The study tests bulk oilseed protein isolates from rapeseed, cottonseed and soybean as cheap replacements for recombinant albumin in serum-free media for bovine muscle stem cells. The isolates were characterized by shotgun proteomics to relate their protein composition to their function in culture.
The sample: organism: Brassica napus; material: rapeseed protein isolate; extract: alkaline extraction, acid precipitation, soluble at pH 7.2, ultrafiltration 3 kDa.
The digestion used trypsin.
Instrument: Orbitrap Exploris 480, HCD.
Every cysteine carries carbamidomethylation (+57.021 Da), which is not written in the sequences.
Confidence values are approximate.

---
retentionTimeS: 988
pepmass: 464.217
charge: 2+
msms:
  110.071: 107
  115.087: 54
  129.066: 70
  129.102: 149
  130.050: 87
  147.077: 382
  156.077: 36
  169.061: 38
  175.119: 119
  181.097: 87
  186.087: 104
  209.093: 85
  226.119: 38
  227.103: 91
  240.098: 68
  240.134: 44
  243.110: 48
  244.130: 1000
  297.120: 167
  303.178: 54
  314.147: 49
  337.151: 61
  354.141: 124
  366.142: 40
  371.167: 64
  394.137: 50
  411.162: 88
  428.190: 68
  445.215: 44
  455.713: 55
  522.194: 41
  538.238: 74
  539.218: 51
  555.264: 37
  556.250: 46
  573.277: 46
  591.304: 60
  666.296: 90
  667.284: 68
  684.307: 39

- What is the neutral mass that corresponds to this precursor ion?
  Neutral mass: 926.419 Da; formula: (m/z − 1.00728) × 2.

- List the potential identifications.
  * QGQGGQQPQ (0.99)

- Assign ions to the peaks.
  y1-18 129.07
y1-17 130.05
y1 147.08
b2-17 169.06
b2 186.09
y2-18 226.12
y2-17 227.10
int GQG 243.11
y2 244.13
b3-17 297.12
b3 314.15
b4-17 354.14
b4 371.17
b5-17 411.16
b5 428.19
b6-18 538.24
b6-17 539.22
b6 556.25
b7-18 666.30
b7-17 667.28
b7 684.31

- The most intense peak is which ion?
  mz=244.130; ion=y2; description=the last 2 residues (PQ), charge 1+

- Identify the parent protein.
  Cruciferin CRU4 (CRU4, P33522, Brassica napus), residues 264 to 272 (not unique: other genes encoding it, 5).